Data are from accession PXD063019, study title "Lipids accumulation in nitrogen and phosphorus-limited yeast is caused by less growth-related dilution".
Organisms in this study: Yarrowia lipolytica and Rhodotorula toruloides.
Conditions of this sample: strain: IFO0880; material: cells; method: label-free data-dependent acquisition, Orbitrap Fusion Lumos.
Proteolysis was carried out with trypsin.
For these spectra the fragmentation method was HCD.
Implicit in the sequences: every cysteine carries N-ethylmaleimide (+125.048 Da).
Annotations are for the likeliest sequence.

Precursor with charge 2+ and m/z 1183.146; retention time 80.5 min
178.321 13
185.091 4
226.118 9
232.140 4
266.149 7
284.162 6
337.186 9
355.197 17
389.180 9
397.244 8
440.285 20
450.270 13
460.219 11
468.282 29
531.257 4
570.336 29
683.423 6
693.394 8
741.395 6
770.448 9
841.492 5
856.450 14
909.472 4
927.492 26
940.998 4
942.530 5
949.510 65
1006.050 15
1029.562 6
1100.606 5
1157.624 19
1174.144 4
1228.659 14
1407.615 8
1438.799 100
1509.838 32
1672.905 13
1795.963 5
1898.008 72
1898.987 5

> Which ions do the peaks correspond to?
1438.80 -> y15; 1898.01 -> y19; 949.51 -> y19^2; 1509.84 -> y16; 570.34 -> y5; 468.28 -> b5; 927.49 -> b9; 440.29 -> a5; 1157.62 -> y12; 355.20 -> b4; 1006.05 -> y20^2; 856.45 -> b8; 1228.66 -> y13; 450.27 -> b5-H2O; 1672.91 -> y17; 460.22 -> internal-PQYA; 770.45 -> y7; 389.18 -> internal-PQY; 337.19 -> b4-H2O; 226.12 -> internal-PQ; 397.24 -> internal-PSVL; 693.39 -> b7; 266.15 -> internal-PSV-H2O; 1029.56 -> y10; 683.42 -> y6; 284.16 -> internal-PSV; 1795.96 -> b19; 1100.61 -> y11; 942.53 -> y9; 841.49 -> y8; 941.00 -> y19-NH3^2; 909.47 -> b9-H2O; 1174.14 -> precursor-H2O^2; 185.09 -> internal-PS; 232.14 -> y2

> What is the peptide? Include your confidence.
{"APSVLPQYAPLAGASTASLPLQGR": "99%"}